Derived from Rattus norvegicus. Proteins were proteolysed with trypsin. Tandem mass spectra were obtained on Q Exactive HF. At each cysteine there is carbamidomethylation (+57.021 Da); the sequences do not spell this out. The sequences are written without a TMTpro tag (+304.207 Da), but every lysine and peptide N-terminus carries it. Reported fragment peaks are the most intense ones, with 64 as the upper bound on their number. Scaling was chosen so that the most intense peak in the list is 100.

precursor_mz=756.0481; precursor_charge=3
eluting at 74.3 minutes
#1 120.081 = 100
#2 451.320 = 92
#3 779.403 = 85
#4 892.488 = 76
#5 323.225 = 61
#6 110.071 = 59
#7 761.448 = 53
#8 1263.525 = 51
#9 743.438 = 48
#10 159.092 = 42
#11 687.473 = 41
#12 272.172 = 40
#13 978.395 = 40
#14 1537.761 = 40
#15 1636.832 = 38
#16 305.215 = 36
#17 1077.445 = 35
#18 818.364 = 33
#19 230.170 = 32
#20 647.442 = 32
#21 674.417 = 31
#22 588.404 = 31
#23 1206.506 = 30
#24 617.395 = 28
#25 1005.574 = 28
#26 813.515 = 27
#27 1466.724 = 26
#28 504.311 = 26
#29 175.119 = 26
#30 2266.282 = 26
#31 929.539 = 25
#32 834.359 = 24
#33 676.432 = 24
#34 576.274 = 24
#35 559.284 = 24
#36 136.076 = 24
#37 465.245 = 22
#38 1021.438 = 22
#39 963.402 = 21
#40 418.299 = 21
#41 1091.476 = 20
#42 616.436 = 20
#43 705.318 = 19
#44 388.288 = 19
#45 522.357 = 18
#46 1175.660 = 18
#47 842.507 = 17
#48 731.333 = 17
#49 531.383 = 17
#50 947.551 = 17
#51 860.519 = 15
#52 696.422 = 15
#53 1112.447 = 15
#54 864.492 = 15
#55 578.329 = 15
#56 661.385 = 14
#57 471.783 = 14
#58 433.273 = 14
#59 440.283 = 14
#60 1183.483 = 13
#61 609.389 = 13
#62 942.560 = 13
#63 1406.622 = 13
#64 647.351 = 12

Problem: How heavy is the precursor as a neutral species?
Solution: 2265.122 Da, found by subtracting 1.00728 from the m/z and multiplying the difference by 3.

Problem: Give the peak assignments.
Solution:
761.448,b6
743.438,b6-H2O
272.172,y2
978.395,y9
305.215,tag ion
818.364,y8
674.417,b5
1206.506,y11
617.395,b4
504.311,b3
175.119,y1
929.539,b8-H2O
559.284,y5
1091.476,y10
1175.660,b10
842.507,b7-H2O
731.333,y7
947.551,b8
860.519,b7
1406.622,y13

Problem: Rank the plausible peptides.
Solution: AAGLGSVSLDLCSGDTGEPR - very high

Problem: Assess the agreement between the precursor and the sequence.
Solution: The calculated m/z equals 756.0483; accordingly, the error equals -0.3 ppm.

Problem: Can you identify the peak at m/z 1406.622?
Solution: m/z 1406.622 is due to y13, that is, the last 13 residues (SLDLCSGDTGEPR), charge 1+.

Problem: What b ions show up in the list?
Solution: b3, b4, b5, b6, b7, b8 and b10.